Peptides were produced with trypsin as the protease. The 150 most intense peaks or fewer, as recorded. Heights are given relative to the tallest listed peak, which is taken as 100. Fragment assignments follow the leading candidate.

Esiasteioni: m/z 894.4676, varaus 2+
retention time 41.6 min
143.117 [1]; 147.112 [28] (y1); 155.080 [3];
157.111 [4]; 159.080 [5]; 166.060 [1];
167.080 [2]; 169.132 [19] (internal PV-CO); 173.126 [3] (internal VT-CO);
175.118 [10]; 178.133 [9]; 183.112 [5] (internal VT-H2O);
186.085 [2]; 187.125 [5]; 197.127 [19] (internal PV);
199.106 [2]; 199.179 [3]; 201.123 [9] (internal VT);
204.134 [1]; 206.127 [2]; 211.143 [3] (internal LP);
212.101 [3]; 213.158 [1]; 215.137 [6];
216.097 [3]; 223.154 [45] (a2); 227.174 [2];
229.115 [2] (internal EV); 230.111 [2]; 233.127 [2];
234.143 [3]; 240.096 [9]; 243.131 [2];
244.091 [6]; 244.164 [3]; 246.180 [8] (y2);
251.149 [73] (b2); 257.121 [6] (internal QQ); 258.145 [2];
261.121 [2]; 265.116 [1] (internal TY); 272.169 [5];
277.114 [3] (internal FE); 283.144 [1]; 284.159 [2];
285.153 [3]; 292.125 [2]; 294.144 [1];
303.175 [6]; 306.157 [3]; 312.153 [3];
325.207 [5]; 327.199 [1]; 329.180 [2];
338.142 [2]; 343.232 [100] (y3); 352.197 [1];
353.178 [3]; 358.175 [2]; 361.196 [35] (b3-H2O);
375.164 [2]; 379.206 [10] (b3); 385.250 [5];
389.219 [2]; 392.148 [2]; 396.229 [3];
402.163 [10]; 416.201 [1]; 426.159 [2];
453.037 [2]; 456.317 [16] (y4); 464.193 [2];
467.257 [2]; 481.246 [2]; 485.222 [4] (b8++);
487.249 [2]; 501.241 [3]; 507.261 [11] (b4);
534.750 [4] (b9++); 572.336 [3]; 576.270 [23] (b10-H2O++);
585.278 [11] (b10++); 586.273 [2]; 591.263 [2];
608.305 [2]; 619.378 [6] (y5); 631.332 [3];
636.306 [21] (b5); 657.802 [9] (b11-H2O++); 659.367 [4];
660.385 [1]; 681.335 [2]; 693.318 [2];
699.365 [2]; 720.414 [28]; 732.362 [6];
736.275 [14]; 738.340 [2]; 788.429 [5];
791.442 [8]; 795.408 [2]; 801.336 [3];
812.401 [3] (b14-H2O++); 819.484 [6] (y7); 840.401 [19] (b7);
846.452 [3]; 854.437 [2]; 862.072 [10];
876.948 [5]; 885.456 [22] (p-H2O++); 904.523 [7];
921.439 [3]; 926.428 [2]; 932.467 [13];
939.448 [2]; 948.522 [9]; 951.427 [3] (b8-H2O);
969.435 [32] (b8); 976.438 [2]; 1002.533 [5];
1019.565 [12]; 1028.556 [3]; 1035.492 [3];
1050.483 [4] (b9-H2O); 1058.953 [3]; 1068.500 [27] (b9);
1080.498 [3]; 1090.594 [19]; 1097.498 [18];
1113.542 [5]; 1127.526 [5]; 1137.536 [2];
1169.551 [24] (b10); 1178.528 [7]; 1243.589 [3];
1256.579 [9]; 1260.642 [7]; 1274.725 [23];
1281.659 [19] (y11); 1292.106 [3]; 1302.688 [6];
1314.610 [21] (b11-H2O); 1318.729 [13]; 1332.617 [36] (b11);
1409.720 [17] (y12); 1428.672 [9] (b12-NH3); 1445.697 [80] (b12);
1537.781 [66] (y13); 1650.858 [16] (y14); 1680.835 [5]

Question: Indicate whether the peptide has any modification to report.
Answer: No, none to report.

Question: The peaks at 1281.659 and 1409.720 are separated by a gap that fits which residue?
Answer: The residue mass of glutamine (Q) is 128.059, which matches the gap of 128.061.

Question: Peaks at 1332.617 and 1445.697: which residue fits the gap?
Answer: The match is leucine or isoleucine (L/I): gap 113.080, residue mass 113.084.

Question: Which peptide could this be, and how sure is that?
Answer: HLQQEGFEVTYLPVK
Estimated confidence: 99%

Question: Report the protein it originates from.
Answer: Cysteine desulfurase, mitochondrial (NIFS1, O49543), residues 161 to 175; it is shared, with other genes numbering 2.

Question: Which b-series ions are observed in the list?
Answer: b2, b3, b4, b5, b7, b8, b9, b10, b11 and b12.